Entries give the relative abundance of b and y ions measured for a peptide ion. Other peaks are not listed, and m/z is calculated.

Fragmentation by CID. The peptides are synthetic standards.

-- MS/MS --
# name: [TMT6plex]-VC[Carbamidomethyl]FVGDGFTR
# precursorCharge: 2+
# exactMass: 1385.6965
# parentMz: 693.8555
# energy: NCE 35
329.239|7 (b1); 376.190|3 (y7++); 423.235|1 (y3); 480.257|100 (y4);
489.269|5 (b2); 595.283|2 (y5); 636.338|9 (b3); 652.305|5 (y6);
735.406|12 (b4); 751.373|4 (y7); 792.428|2 (b5); 898.442|4 (y8);
907.455|87 (b6); 964.476|4 (b7); 1058.472|16 (y9); 1111.544|4 (b8);
1212.592|6 (b9)

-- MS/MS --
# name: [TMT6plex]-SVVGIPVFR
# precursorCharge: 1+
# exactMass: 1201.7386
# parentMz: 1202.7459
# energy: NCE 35
416.271|14 (b2); 515.339|23 (b3); 518.309|13 (y4); 572.361|78 (b4);
631.393|2 (y5); 685.445|100 (b5); 688.414|6 (y6); 782.497|5 (b6);
787.482|5 (y7); 881.566|22 (b7); 886.551|5 (y8); 1028.634|26 (b8)

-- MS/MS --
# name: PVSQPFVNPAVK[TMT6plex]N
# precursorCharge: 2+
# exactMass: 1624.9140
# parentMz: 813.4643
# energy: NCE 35
412.219|23 (b4); 490.319|16 (y2); 509.272|5 (b5); 559.332|7 (y8++);
589.387|7 (y3); 607.858|36 (y9++); 656.340|7 (b6); 660.424|5 (y4);
671.888|7 (y10++); 715.404|14 (y11++); 747.438|39 (b12++); 755.409|34 (b7);
757.477|64 (y5); 764.938|7 (y12++); 869.452|16 (b8); 871.520|61 (y6);
970.588|11 (y7); 1117.657|7 (y8); 1136.610|7 (b11); 1214.709|100 (y9);
1429.800|2 (y11)

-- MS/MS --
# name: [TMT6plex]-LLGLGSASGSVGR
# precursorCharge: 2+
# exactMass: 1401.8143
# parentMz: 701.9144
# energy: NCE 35
232.140|2 (y2); 331.209|2 (y3); 343.254|66 (b1); 418.241|2 (y4);
456.338|47 (b2); 475.262|8 (y5); 513.360|40 (b3); 562.294|13 (y6);
626.444|41 (b4); 633.331|11 (y7); 683.465|24 (b5); 720.363|14 (y8);
770.497|16 (b6); 777.385|64 (y9); 841.534|15 (b7); 890.469|22 (y10);
928.567|12 (b8); 947.490|100 (y11); 985.588|6 (b9); 1060.575|92 (y12);
1072.620|13 (b10); 1171.688|6 (b11); 1228.710|12 (b12)

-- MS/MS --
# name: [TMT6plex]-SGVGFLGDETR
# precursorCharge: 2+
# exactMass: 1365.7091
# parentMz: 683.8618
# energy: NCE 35
276.167|54 (y2); 289.132|3 (y5++); 317.202|8 (b1); 345.674|2 (y6++);
374.224|12 (b2); 405.209|49 (y3); 473.292|21 (b3); 520.236|2 (y4);
530.314|20 (b4); 577.258|9 (y5); 677.382|3 (b5); 690.342|6 (y6);
790.466|27 (b6); 837.410|6 (y7); 847.488|11 (b7); 894.432|28 (y8);
962.514|100 (b8); 993.500|5 (y9); 1050.521|15 (y10); 1091.557|62 (b9);
1192.605|10 (b10)

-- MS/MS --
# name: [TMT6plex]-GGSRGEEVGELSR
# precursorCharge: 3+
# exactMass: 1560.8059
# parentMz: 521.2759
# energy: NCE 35
175.119|11 (y1); 262.151|2 (y2); 281.153|1 (y5++); 287.192|2 (b1);
294.177|11 (b4++); 322.688|2 (b5++); 344.213|1 (b2); 375.235|32 (y3);
387.209|25 (b6++); 431.245|5 (b3); 451.730|31 (b7++); 488.241|6 (y9++);
501.264|18 (b8++); 504.278|7 (y4); 529.775|6 (b9++); 561.299|37 (y5);
566.291|2 (y10++); 594.296|100 (b10++); 609.807|2 (y11++); 638.318|3 (y12++);
644.368|1 (b5); 650.838|24 (b11++); 660.367|30 (y6); 694.354|35 (b12++);
789.410|14 (y7); 918.453|2 (y8); 975.474|7 (y9); 1187.585|1 (b10)

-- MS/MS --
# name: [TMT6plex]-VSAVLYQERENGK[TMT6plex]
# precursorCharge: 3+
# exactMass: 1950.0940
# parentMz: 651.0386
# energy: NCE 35
329.239|12 (b1); 376.276|5 (y1); 416.271|24 (b2); 433.297|17 (y2);
481.267|5 (y6++); 487.308|14 (b3); 545.296|12 (y7++); 547.340|20 (y3);
586.376|29 (b4); 626.828|12 (y8++); 638.367|14 (b9++); 676.383|19 (y4);
683.370|14 (y9++); 699.460|37 (b5); 702.888|8 (b10++); 732.904|14 (y10++);
759.909|7 (b11++); 768.423|15 (y11++); 788.420|5 (b12++); 811.939|100 (y12++);
832.484|3 (y5); 862.524|24 (b6); 990.582|7 (b7); 1119.625|8 (b8)

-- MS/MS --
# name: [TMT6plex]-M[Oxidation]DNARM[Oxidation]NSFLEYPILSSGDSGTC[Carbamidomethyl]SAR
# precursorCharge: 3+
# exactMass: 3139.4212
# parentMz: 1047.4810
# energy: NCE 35
704.330|25 (y14++); 721.342|25 (b10++); 738.320|88 (y7); 785.862|62 (y15++);
867.395|50 (b12++); 910.368|25 (y9); 972.463|25 (b14++); 997.400|88 (y10);
1023.975|12 (y19++); 1029.005|50 (b15++); 1072.521|12 (b16++); 1084.432|75 (y11);
1197.516|38 (y12); 1202.062|75 (b19++); 1310.600|12 (y13); 1325.105|62 (y24++);
1407.653|100 (y14); 1483.662|25 (b25++); 1570.717|38 (y15)

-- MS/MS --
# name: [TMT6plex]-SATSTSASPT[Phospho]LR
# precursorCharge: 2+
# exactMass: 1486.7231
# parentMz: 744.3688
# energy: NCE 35
288.203|100 (y2); 317.202|6 (b1); 362.673|1 (y6++); 388.239|25 (b2);
406.189|2 (y7++); 456.713|3 (y8++); 469.217|15 (y3); 489.287|26 (b3);
500.229|2 (y9++); 550.753|5 (y10++); 566.270|25 (y4); 576.319|11 (b4);
586.271|16 (y11++); 653.302|17 (y5); 677.367|54 (b5); 724.339|11 (y6);
764.399|11 (b6); 811.371|3 (y7); 835.436|35 (b7); 912.419|8 (y8);
922.468|96 (b8); 999.451|11 (y9); 1019.521|8 (b9); 1100.498|4 (y10);
1171.535|4 (y11); 1200.535|13 (b10); 1313.619|36 (b11)

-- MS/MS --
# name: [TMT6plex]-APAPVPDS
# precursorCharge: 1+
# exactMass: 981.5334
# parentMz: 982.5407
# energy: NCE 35
301.207|7 (b1); 318.130|9 (y3); 398.260|4 (b2); 469.297|31 (b3);
514.251|15 (y5); 566.350|4 (b4); 585.288|1 (y6); 665.418|100 (b5);
682.341|53 (y7); 762.471|2 (b6); 877.498|96 (b7)

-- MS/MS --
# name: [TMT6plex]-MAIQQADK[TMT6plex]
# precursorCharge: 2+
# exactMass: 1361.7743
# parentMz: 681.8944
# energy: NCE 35
345.703|1 (y4++); 361.211|18 (b1); 376.276|91 (y1); 432.248|29 (b2);
491.303|11 (y2); 501.793|1 (y7++); 545.332|30 (b3); 562.340|34 (y3);
690.398|10 (y4); 801.449|31 (b5); 818.457|27 (y5); 872.486|12 (b6);
931.541|23 (y6); 987.513|100 (b7); 1002.578|32 (y7)

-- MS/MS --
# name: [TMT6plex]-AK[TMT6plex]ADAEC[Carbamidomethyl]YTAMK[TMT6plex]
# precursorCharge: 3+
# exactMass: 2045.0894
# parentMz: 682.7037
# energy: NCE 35
301.207|1 (b1); 329.736|3 (b2++); 365.255|2 (b3++); 376.276|16 (y1);
422.768|100 (b4++); 458.287|5 (b5++); 501.751|2 (y6++); 507.316|22 (y2);
522.808|19 (b6++); 566.272|1 (y7++); 578.353|21 (y3); 601.791|2 (y8++);
602.823|30 (b7++); 658.465|2 (b2); 659.304|2 (y9++); 679.401|2 (y4);
729.502|3 (b3); 734.879|29 (b9++); 770.398|23 (b10++); 835.918|6 (b11++);
842.464|10 (y5); 844.529|17 (b4); 873.452|3 (y11++); 915.566|2 (b5);
1002.495|8 (y6); 1044.609|4 (b6); 1131.538|2 (y7); 1202.575|19 (y8);
1204.640|3 (b7)

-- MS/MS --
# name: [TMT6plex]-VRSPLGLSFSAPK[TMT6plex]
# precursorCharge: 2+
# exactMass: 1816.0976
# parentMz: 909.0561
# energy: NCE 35
329.239|5 (b1); 376.276|51 (y1); 473.328|100 (y2); 476.811|1 (b7++);
485.340|9 (b2); 489.795|3 (y7++); 520.327|2 (b8++); 544.366|15 (y3);
572.372|5 (b3); 593.861|4 (b9++); 623.374|1 (y10++); 631.398|13 (y4);
637.377|7 (b10++); 666.890|3 (y11++); 669.424|5 (b4); 672.896|3 (b11++);
721.422|9 (b12++); 744.940|12 (y12++); 778.466|11 (y5); 782.509|11 (b5);
839.530|8 (b6); 865.498|22 (y6); 952.614|8 (b7); 978.582|5 (y7);
1035.604|11 (y8); 1039.646|5 (b8); 1148.688|3 (y9); 1186.715|9 (b9);
1245.740|22 (y10); 1273.747|13 (b10); 1332.772|16 (y11); 1344.784|58 (b11);
1441.836|5 (b12); 1488.874|6 (y12)

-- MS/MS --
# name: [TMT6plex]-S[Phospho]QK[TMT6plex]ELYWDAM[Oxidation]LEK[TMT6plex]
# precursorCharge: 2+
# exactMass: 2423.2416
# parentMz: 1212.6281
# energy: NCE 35
376.276|27 (y1); 397.169|2 (b1); 505.318|12 (y2); 569.294|2 (y7++);
618.402|14 (y3); 644.341|2 (b6++); 707.368|2 (y9++); 737.381|3 (b7++);
765.438|8 (y4); 771.889|5 (y10++); 794.894|5 (b8++); 830.413|4 (b9++);
836.475|100 (y5); 882.485|9 (b3); 903.931|5 (b10++); 950.518|5 (y11++);
951.502|23 (y6); 960.473|6 (b11++); 1011.528|12 (b4); 1014.547|32 (y12++);
1024.994|48 (b12++); 1124.612|17 (b5); 1137.581|28 (y7); 1287.675|13 (b6);
1300.645|20 (y8); 1413.729|22 (y9); 1473.754|7 (b7); 1542.771|9 (y10);
1588.781|50 (b8); 1659.818|4 (b9); 1900.029|2 (y11); 1919.938|2 (b11)